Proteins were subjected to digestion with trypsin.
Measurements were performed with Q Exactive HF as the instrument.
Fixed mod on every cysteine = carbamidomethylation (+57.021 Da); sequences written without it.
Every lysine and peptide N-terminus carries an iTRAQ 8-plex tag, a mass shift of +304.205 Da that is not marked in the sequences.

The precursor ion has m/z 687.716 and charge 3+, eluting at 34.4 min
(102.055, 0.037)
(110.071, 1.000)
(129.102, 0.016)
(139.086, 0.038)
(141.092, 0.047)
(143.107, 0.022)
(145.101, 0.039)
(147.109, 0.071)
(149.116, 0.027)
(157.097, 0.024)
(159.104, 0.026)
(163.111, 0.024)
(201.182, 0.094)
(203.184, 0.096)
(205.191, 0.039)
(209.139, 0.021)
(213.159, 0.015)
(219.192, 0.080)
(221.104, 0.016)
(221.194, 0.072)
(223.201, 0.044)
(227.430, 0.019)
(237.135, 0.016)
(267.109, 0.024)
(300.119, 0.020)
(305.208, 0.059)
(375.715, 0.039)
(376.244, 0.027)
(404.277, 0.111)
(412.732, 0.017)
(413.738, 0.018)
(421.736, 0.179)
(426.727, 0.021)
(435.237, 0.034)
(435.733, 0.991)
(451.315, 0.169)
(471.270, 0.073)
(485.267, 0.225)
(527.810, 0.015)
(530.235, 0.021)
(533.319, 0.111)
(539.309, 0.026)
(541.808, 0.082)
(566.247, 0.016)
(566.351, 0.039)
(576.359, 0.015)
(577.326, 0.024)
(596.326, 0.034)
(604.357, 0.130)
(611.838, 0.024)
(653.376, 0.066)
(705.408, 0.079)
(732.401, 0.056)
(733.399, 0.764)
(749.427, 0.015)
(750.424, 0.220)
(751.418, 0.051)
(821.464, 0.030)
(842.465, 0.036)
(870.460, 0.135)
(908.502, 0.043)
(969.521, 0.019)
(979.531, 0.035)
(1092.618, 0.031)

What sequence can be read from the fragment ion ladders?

Precursor at m/z 687.716 and 3+, hence neutral mass 2060.126 Da.

y ions read from the C-terminal end; the starting point is water plus a proton (19.018):
y1 451.315: +432.297 = K(+304.21)
y3 653.376: +202.061 = possibly A + M, or D + S (order not shown)
y4 750.424: +97.048 = P
y5 821.464: +71.040 = A
y6 908.502: +87.038 = S
y7 979.531: +71.029 = A
y8 1092.618: +113.087 = L/I
The whole peptide (MH+) lies 968.52 above the last y ion, matching a gap, left open

The b series is read from the N-terminus and starts from a proton (1.007):
b1 404.277: +403.270 = V with the terminal +304.21
b2 533.319: +129.042 = E
b3 604.357: +71.038 = A
b4 733.399: +129.042 = E
b5 870.460: +137.061 = H
b6 969.521: +99.061 = V

Partial sequence: VEAEHVLASAP[gap 202.061]K. I and L are not distinguished.

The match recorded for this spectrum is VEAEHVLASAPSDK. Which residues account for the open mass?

The gap of 202.061 is SD, calculated 202.059.
The whole peptide comes to 2060.136 Da, against 2060.126 measured.

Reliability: very strong, 99%
Interpreted peaks:
451.315	y1
653.376	y3
750.424	y4
375.715	y4^2
821.464	y5
908.502	y6
979.531	y7
1092.618	y8
404.277	b1
533.319	b2
604.357	b3
733.399	b4
870.460	b5
435.733	b5^2
969.521	b6
485.267	b6^2
541.808	b7^2
577.326	b8^2
426.727	b5-H2O^2
611.838	b9-H2O^2
576.359	a3
705.408	a4
842.465	a5
209.139	internal-HV-CO
213.159	internal-VL
237.135	internal-HV
267.109	internal-EH
300.119	internal-PSD
102.055	imm(E)
110.071	imm(H)